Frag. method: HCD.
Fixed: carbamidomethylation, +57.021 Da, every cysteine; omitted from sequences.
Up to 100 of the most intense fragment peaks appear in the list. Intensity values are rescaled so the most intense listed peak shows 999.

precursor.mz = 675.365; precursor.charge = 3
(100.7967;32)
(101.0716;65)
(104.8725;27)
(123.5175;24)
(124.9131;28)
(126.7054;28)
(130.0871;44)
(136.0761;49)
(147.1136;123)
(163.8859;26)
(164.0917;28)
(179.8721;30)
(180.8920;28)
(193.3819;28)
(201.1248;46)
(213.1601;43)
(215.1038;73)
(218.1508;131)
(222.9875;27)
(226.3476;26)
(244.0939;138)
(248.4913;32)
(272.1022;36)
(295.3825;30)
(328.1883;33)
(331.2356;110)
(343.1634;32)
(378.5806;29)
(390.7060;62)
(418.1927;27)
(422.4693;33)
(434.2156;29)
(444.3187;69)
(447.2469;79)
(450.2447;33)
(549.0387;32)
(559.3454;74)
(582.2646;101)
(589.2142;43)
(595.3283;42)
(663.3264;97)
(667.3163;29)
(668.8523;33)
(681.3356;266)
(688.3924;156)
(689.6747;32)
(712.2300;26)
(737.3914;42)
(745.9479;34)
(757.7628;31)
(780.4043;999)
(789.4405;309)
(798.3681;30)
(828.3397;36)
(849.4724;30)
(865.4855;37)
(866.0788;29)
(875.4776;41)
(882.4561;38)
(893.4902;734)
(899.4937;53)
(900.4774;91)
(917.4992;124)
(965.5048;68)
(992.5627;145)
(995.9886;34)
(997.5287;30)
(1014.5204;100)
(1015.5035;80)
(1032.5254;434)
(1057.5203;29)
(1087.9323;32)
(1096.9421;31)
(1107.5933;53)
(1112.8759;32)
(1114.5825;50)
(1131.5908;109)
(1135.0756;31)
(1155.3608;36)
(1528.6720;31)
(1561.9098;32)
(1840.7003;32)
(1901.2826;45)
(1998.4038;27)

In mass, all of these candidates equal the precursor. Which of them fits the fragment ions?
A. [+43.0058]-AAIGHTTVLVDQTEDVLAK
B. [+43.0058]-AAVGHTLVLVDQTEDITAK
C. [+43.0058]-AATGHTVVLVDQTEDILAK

Choice C ([+43.0058]-AATGHTVVLVDQTEDILAK). A count of matched b and y ions gives 3 for A, 2 for B and 19 for C.

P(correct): 99%
What each peak is: {"y1": 147.1136, "y2": 218.1508, "y3": 331.2356, "y4": 444.3187, "y5": 559.3454, "y6": 688.3924, "y7": 789.4405, "y8": 917.4992, "y9": 1032.5254, "y10": 1131.5908, "b6": 582.2646, "b7": 681.3356, "b8": 780.4043, "b8++": 390.7060, "b9": 893.4902, "b9++": 447.2469, "b10": 992.5627, "b11": 1107.5933, "b13++": 668.8523, "y1-NH3": 130.0871, "y2-NH3": 201.1248, "y8-H2O": 899.4937, "y8-NH3": 900.4774, "y8-H2O++": 450.2447, "y9-H2O": 1014.5204, "y9-NH3": 1015.5035, "b7-H2O": 663.3264, "b9-H2O": 875.4776, "int(VL)": 213.1601, "int(VD)": 215.1038, "int(DQ)": 244.0939, "int(LVD)": 328.1883, "int(VDQ)": 343.1634, "Q immonium": 101.0716}